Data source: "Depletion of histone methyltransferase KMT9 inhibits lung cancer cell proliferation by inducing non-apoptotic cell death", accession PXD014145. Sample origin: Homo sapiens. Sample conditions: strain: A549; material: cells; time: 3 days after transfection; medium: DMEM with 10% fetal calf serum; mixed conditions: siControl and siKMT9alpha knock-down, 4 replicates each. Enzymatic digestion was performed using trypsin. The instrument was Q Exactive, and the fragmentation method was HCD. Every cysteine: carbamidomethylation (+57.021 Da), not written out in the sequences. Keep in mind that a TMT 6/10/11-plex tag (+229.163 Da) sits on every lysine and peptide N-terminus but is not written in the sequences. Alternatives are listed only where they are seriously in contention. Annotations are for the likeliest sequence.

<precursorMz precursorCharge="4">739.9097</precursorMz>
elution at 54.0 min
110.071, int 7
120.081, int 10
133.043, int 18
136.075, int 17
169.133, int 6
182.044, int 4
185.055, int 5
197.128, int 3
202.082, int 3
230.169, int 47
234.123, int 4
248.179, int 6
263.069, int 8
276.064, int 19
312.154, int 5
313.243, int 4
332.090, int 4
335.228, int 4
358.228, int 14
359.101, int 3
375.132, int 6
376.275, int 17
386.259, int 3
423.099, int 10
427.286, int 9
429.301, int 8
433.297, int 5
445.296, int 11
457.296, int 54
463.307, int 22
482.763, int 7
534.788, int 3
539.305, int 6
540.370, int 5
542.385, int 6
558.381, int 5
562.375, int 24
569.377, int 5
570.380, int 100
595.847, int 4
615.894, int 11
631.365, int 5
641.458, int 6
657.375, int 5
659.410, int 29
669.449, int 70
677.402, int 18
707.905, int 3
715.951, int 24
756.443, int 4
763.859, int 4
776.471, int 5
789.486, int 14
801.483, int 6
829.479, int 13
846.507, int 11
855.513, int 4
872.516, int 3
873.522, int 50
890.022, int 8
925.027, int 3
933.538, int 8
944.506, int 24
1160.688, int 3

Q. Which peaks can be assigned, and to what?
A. b4 = 570.380, b5 = 669.449, b3 = 457.296, y6 = 873.522, intact tag = 230.169, y8++ = 659.410, y3 = 562.375, y9++ = 715.951, b7 = 944.506, y2 = 463.307, int. CD = 276.064, C(cam) immonium = 133.043, y4 = 677.402, y1 = 376.275, b2 = 358.228, y10++ = 789.486, b6 = 829.479, y11++ = 846.507, y7++ = 615.894, y2-H2O = 445.296, int. CDM(ox) = 423.099, F immonium = 120.081, y12++ = 890.022, a3 = 429.301, y13++ = 933.538, int. DM(ox) = 263.069, a4 = 542.385, int. PV-CO = 169.133, int. VCD = 375.132, a5 = 641.458, a6 = 801.483, y5 = 776.471, int. LSK-H2O = 540.370, int. LSK = 558.381, int. PVD = 312.154, y6-H2O = 855.513, int. SN = 202.082, int. PV = 197.128, y13-NH3++ = 925.027

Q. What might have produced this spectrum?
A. GAVLVCDM(ox)SSNFLSKPVDVSK
Confidence: 99%
Lower-ranked matches: none